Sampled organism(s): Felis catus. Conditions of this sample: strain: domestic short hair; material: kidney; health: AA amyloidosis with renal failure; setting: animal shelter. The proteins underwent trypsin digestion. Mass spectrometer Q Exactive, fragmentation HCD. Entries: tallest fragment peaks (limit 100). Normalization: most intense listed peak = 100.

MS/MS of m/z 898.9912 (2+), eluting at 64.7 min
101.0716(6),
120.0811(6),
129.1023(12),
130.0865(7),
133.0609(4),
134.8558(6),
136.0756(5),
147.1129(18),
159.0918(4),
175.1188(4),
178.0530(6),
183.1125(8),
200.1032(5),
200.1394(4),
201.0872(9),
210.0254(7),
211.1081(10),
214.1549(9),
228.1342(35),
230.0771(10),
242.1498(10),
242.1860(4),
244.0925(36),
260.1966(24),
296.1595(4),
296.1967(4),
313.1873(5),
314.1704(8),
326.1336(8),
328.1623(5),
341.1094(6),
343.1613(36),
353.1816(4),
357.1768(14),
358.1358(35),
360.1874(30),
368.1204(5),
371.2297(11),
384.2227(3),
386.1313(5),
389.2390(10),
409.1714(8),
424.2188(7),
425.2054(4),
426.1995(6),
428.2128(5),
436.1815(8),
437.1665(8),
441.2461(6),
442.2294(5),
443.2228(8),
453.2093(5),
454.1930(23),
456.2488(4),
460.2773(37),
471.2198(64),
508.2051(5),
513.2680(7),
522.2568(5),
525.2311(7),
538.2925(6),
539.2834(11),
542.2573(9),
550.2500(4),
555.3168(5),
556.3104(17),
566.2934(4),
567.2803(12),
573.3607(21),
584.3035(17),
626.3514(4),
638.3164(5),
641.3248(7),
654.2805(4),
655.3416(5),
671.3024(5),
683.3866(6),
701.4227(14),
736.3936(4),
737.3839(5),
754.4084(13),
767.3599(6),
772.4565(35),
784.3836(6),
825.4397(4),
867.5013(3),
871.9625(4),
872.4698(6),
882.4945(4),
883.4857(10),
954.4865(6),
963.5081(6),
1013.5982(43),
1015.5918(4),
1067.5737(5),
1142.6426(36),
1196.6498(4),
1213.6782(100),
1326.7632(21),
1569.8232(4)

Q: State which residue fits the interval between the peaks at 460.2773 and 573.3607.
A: The interval measures 113.0834 and matches leucine or isoleucine (L/I), residue mass 113.0841.

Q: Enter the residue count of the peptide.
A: A total of 16 residues.

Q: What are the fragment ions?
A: 147.1129 -> y1 +K, 260.1966 -> y2 +L, 389.2390 -> y3 +E, 460.2773 -> y4 +A, 573.3607 -> y5 +I, 701.4227 -> y6 +Q, 772.4565 -> y7 +A, 1013.5982 -> y9 +LQ, 1142.6426 -> y10 +E, 1213.6782 -> y11 +A, 1326.7632 -> y12 +I, 228.1342 -> b2 +LN, 343.1613 -> b3 +D, 471.2198 -> b4 +Q, 584.3035 -> b5 +I, 655.3416 -> b6 +A, 784.3836 -> b7 +E, 129.1023 -> y1-H2O, 130.0865 -> y1-NH3, 242.1860 -> y2-H2O, 371.2297 -> y3-H2O, 883.4857 -> y8-NH3, 1196.6498 -> y11-NH3, 211.1081 -> b2-NH3, 326.1336 -> b3-NH3, 453.2093 -> b4-H2O, 454.1930 -> b4-NH3, 566.2934 -> b5-H2O, 567.2803 -> b5-NH3, 638.3164 -> b6-NH3, 767.3599 -> b7-NH3, 200.1394 -> a2, 443.2228 -> a4, 556.3104 -> a5, 200.1032 -> internal QA, 201.0872 -> internal AE, 214.1549 -> internal QI-CO, 230.0771 -> internal ND, 242.1498 -> internal QI, 244.0925 -> internal DQ, 296.1595 -> internal IAE-H2O, 313.1873 -> internal QIA, 314.1704 -> internal IAE, 328.1623 -> internal QAQ, 357.1768 -> internal DQI, 358.1358 -> internal NDQ, 384.2227 -> internal AQIA, 428.2128 -> internal DQIA, 441.2461 -> internal LQAQ, 442.2294 -> internal QIAE, 101.0716 -> imm(Q)

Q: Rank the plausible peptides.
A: LNDQIAELQAQIAELK - 99%